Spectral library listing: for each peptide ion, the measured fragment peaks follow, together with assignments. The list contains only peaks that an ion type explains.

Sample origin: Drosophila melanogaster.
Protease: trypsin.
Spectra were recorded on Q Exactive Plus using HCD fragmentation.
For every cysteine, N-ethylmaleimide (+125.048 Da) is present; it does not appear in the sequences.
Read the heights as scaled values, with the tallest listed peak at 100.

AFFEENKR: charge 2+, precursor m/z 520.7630
84.045  7 = E-H2O immonium
84.081  12 = K-NH3 immonium
102.055  8 = E immonium
120.081  90 = F immonium
175.119  29 = y1
191.118  100 = a2
219.113  48 = b2
338.174  5 = y5(2+)
366.181  5 = b3
411.709  86 = y6(2+)
417.257  8 = y3
485.243  37 = y7(2+)
546.300  21 = y4
675.343  39 = y5
822.411  76 = y6
How sure: confident, 99%